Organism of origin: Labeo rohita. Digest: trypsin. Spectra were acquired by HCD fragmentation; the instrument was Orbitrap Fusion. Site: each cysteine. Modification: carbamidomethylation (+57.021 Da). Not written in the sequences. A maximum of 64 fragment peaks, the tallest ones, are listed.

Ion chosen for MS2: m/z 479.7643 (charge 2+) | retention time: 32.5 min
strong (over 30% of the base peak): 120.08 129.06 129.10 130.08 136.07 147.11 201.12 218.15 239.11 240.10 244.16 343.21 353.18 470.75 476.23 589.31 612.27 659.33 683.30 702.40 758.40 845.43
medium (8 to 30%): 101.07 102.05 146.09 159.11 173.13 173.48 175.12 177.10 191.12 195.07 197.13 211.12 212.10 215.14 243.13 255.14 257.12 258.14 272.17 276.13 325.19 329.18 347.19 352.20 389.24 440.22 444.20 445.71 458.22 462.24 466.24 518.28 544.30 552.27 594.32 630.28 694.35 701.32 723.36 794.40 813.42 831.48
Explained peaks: 147.11 y1+ | 218.15 y2+ | 347.19 y3+ | 476.23 y4+ | 589.31 y5+ | 702.40 y6+ | 257.12 b2+ | 129.10 y1-H2O+ | 130.08 y1-NH3+ | 201.12 y2-NH3+ | 329.18 y3-H2O+ | 458.22 y4-H2O+ | 239.11 b2-H2O+ | 240.10 b2-NH3+ | 352.20 b3-H2O+ | 353.18 b3-NH3+ | 594.32 b5-H2O+ | 723.36 b6-H2O+ | 794.40 b7-H2O+ | 101.07 a1+ | 470.75 p-H2O++ | 215.14 internal-IE-CO | 243.13 internal-IE | 102.05 immonium E
Potential peptides: {"QQLIEEAK": "99%"}
Modified residues: none
Elemental formula: C41H71N11O15
Monoisotopic mass: 957.5131 Da
Explained intensity: 46%
Backbone bonds with an ion: 6 of 7
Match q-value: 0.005
Residues the ladder does not order: none